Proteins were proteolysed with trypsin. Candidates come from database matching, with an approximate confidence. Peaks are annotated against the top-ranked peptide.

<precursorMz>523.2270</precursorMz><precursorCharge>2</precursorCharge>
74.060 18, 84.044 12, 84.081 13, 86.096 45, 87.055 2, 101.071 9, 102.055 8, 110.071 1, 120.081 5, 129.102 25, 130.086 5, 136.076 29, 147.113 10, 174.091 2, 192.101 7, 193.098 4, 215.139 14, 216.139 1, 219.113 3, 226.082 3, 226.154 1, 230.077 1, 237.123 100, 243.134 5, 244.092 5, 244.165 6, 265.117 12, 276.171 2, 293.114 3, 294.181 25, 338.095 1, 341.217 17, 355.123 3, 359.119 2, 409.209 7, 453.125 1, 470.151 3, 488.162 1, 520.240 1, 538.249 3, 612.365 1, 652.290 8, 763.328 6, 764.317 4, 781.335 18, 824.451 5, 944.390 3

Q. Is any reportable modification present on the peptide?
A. No modification to report.

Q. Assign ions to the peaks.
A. 74.060 is a1 | 84.044 is imm(E-H2O) | 84.081 is imm(K-NH3) | 87.055 is imm(N) | 102.055 is imm(E) | 120.081 is imm(F) | 129.102 is y1-H2O | 130.086 is y1-NH3 | 136.076 is imm(Y) | 147.113 is y1 | 226.082 is internal EN-H2O | 237.123 is a2 | 244.092 is internal EN | 265.117 is b2 | 276.171 is y2-H2O | 293.114 is internal YE | 294.181 is y2 | 359.119 is internal NED | 409.209 is y3 | 488.162 is internal ENED | 520.240 is y4-H2O | 538.249 is y4 | 652.290 is y5 | 763.328 is y6-H2O | 781.335 is y6 | 944.390 is y7

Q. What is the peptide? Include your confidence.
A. TYENEDFK (secure, 99%)

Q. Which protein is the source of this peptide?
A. GlutamylGlutaminyl-tRNA synthetase (gltX2, O25360, Helicobacter pylori), residues 357 to 364.

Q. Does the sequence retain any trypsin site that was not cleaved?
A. No missed cleavages.

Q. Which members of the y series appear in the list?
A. y1, y2, y3, y4, y5, y6 and y7.